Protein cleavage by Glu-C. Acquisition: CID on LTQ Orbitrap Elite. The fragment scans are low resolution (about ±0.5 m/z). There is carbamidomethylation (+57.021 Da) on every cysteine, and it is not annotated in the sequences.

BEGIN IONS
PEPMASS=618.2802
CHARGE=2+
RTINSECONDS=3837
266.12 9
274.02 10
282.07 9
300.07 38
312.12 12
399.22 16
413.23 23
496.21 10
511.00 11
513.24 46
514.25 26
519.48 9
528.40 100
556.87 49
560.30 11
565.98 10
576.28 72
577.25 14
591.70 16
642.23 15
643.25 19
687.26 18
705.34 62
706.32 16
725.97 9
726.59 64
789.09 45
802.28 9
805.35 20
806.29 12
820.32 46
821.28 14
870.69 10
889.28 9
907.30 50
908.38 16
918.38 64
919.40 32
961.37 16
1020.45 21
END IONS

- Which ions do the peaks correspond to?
  576.28 y5+ | 918.38 b8-H2O+ | 705.34 y6+ | 907.30 y8+ | 820.32 y7+ | 513.24 b5-H2O+ | 300.07 y3+ | 919.40 b8-H2O+ M+1 | 413.23 y4+ | 1020.45 y9+ | 805.35 b7-H2O+ | 643.25 b6-NH3+ | 687.26 y6-H2O+ | 706.32 y6+ M+1 | 399.22 b4-NH3+ | 908.38 y8+ M+1 | 642.23 b6-H2O+ | 821.28 y7+ M+1 | 577.25 y5+ M+1 | 312.12 b3-NH3+ | 511.00 y9++ | 565.98 b10++ | 802.28 y7-H2O+ | 282.07 y3-H2O+

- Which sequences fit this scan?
  * QSLSDEYIHGS (0.99)

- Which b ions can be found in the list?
  b10.